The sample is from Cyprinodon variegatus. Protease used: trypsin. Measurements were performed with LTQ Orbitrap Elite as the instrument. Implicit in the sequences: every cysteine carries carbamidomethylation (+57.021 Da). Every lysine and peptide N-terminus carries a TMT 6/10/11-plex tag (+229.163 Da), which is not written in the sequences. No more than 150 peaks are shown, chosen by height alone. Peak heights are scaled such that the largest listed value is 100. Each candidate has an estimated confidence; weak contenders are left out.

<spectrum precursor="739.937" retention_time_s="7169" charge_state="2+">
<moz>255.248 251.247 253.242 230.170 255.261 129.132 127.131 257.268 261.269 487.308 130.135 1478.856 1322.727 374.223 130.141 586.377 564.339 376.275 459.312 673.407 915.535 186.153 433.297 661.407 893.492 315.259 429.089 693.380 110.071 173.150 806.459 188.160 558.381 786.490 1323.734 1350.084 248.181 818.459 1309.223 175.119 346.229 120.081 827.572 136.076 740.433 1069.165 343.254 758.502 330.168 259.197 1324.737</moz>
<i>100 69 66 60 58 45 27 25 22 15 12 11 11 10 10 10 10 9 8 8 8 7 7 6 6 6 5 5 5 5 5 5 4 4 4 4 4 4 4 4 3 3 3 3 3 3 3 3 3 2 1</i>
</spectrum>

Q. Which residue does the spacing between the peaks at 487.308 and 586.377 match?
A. The distance between the peaks is 99.069, which fits the residue mass of valine (V), 99.068.

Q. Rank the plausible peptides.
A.
* GSLVSLEMGK - 99%

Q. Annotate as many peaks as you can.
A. 376.275 = y1; 433.297 = y2; 564.339 = y3; 693.380 = y4; 806.459 = y5; 893.492 = y6; 374.223 = b2; 487.308 = b3; 586.377 = b4; 673.407 = b5; 786.490 = b6; 915.535 = b7; 259.197 = a1; 346.229 = a2; 459.312 = a3; 558.381 = a4; 758.502 = a6; 1478.856 = precursor; 230.170 = tag ion; 127.131 = reporter ion; 129.132 = reporter ion; 130.135 = reporter ion; 130.141 = reporter ion

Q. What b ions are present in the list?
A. b2, b3, b4, b5, b6 and b7.

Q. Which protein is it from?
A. Alpha-aminoadipic semialdehyde dehydrogenase (A0A3Q2CLA6), residues 132 to 141.